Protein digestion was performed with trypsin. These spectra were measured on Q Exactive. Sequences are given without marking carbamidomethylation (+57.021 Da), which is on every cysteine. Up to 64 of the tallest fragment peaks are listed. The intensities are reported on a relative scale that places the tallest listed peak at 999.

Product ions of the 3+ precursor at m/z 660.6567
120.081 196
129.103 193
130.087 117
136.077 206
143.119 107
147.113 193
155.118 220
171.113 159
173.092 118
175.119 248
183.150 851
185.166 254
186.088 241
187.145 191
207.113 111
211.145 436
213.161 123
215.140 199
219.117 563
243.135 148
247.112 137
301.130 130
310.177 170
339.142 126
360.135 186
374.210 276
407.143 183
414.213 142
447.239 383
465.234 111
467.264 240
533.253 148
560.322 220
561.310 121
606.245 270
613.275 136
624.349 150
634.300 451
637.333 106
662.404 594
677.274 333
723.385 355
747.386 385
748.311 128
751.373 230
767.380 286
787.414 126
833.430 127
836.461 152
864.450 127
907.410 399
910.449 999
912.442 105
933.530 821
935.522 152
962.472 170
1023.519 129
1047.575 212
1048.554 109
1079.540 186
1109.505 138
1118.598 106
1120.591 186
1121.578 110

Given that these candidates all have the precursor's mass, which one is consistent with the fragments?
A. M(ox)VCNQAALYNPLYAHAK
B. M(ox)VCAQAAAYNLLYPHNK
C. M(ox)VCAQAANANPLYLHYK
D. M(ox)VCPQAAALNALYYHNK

C (M(ox)VCAQAANANPLYLHYK).

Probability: 0.99
Annotated peaks: 129.103 = y1-H2O, 130.087 = y1-NH3, 136.077 = Imm-Y, 147.113 = y1, 219.117 = a2, 247.112 = b2, 310.177 = y2, 360.135 = CAQ internal, 374.210 = PLY internal, 407.143 = b3, 414.213 = YLH internal, 447.239 = y3, 467.264 = y7++, 560.322 = y4, 606.245 = b5, 613.275 = b6-CH4SO, 624.349 = PLYLH internal, 677.274 = b6, 723.385 = y5, 748.311 = b7, 787.414 = y14++, 836.461 = y6, 933.530 = y7, 1047.575 = y8, 1118.598 = y9